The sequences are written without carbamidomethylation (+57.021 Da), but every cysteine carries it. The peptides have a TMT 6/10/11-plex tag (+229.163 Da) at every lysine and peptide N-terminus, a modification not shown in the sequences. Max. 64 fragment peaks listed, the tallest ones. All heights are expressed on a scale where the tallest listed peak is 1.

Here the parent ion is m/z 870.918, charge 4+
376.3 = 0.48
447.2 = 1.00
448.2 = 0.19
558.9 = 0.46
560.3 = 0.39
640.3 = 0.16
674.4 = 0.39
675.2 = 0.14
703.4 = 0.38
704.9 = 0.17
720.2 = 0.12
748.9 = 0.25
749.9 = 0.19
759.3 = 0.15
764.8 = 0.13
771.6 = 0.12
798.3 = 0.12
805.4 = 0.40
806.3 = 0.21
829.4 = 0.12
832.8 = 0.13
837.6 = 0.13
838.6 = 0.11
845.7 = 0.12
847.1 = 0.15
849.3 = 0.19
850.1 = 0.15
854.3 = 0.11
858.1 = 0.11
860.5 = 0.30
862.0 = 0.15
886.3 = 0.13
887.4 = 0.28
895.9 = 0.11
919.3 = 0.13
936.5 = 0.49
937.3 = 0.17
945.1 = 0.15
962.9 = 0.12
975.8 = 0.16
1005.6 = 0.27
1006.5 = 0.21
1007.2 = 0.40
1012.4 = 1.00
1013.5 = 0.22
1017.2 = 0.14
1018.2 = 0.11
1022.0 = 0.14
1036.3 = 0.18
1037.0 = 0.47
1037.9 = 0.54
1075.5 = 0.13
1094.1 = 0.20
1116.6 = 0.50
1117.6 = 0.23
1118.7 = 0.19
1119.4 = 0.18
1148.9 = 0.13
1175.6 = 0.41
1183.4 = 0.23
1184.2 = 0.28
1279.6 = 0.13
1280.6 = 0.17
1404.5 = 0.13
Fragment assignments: 376.3 (y1), 447.2 (y2), 560.3 (y3), 674.4 (y4), 837.6 (y5), 704.9 (y10^2), 936.5 (y14^2), 1022.0 (y16^2), 1183.4 (y18^2), 886.3 (b6), 1116.6 (b8), 1279.6 (b9), 805.4 (b12^2), 887.4 (b13^2), 1037.0 (b16^2), 448.2 (y2 13C), 675.2 (y4 13C), 1117.6 (b8 13C)
Proposed peptides:
1. TLDPDDMVYCGIYDNALDNDNYNLAK, probability 0.99
Elemental formula: C145[13C]8H232N34[15N]2O52S2
Calculated mass: 3479.6267 Da
Intensity explained: 38%
Backbone bonds with an ion: 12 of 25
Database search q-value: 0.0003
Organism: Homo sapiens
Observed mass: 3479.643 Da
Order not fixed by the main ion series: T1-D6, M7-V8, G11-I12, D14-A16, L17-N21

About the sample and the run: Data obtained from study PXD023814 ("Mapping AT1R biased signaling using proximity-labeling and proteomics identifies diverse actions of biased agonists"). The sample derives from Homo sapiens. Protease used: trypsin. Dissociation method: CID. Low-resolution MS/MS; allow 0.5 m/z on fragment masses.